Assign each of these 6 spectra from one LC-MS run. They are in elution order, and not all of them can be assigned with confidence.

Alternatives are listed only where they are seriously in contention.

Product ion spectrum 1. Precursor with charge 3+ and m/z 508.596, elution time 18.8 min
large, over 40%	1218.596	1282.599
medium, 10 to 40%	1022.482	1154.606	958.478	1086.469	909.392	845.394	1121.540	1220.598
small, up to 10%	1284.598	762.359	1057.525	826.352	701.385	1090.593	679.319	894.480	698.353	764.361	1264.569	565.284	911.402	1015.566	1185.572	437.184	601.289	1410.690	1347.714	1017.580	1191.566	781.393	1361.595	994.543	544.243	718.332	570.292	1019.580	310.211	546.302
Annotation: 310.211 int PVL, 437.184 y3, 565.284 y4, 679.319 y5, 718.332 int PVLMM[Dioxidation]N, 909.392 y7-CH4SO, 1022.482 y8-CH4SO, 1086.469 y8, 1121.540 y9-CH4SO, 1218.596 y10-CH4SO, 1264.569 y10-H2O, 1282.599 y10, 1410.690 y11
Match: IKPVLMM[Dioxidation]NKM[Oxidation]DR
Confidence: 0.55
Other contenders: IKPVLM[Dioxidation]MNKM[Oxidation]DR (0.35)

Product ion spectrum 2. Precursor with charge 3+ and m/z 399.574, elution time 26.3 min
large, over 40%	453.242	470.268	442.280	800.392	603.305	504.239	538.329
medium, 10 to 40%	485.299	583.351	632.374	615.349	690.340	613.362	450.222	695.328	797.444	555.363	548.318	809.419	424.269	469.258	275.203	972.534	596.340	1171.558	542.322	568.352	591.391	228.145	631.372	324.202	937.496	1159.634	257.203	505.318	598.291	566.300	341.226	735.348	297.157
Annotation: 275.203 y2, 324.202 b3-NH3, 341.226 b3, 453.242 b4-NH3, 470.268 b4, 485.299 y4, 542.322 y9^2+, 583.351 b5, 596.340 y5-H2O, 809.419 b7
Match: LRAEIEN[Ammonia-loss]IKK
Confidence: 0.60

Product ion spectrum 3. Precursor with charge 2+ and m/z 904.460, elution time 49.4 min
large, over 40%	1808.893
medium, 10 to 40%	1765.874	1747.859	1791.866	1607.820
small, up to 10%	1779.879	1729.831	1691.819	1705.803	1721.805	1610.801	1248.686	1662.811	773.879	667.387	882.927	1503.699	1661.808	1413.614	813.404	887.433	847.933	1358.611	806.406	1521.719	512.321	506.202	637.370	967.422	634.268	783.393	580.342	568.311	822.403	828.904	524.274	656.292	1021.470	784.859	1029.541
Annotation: 667.387 b6, 847.933 y15^2+, 1607.820 y14, 1661.808 b15, 1662.811 b15 iso1
Match: ISPQIQLSGQTEQTQK and a sodium ion in place of a proton (+21.982 Da), position not fixed by the fragments
Confidence: 0.40

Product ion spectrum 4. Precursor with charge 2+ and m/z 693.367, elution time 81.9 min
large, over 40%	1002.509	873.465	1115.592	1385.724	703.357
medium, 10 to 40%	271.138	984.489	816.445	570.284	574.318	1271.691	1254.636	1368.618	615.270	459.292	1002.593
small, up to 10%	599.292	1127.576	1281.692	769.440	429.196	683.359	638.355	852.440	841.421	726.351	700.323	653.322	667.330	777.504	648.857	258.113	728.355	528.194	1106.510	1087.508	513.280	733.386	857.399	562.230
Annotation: 271.138 b2, 429.196 int EGLE, 459.292 y4, 570.284 b5, 574.318 y5, 703.357 y6, 816.445 y7, 873.465 y8, 984.489 y9-H2O, 1002.509 y9, 1115.592 y10, 1271.691 y11, 1385.724 precursor
Match: NK[Formyl]LEGLEDALQK
Confidence: 0.90
Intensity explained: 71%

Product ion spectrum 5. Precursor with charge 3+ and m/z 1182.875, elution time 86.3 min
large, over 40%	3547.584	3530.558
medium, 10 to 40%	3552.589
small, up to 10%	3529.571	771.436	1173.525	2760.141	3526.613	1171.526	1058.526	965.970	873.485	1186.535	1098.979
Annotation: 771.436 y7, 965.970 y18^2+, 1171.526 b20^2+
Match: NHE[Methyl]EEMKEFSNQVVGQVNVEM[Oxidation]DATPGIDLTR
Confidence: 0.05
Other contenders: NHEE[Methyl]EMKEFSNQVVGQVNVEM[Oxidation]DATPGIDLTR (0.05); NHEEE[Methyl]MKEFSNQVVGQVNVEM[Oxidation]DATPGIDLTR (0.05); NHEEEMKE[Methyl]FSNQVVGQVNVEM[Oxidation]DATPGIDLTR (0.05)

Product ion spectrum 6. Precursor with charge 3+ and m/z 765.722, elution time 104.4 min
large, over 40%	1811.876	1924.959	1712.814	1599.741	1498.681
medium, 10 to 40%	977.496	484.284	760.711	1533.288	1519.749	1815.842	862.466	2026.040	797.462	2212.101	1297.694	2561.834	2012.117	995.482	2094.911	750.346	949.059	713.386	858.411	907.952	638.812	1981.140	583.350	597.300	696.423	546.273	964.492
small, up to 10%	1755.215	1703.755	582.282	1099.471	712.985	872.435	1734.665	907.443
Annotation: 484.284 b5, 583.350 b6, 696.423 b7, 797.462 b8, 1099.471 y10, 1498.681 y13, 1599.741 y14, 1712.814 y15, 1811.876 y16, 1924.959 y17
Match: GDVVIVLTGWRP[Oxidation]GSGFTNTM[Oxidation]R
Confidence: 0.25

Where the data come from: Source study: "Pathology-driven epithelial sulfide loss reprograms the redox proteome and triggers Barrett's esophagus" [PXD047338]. Taxonomy: Homo sapiens. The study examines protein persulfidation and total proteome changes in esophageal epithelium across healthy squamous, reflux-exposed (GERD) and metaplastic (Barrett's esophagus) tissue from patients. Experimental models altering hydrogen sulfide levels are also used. Conditions of this sample: material: esophageal biopsy. Proteolysis was carried out with trypsin. Acquisition instrument: timsTOF Pro 2.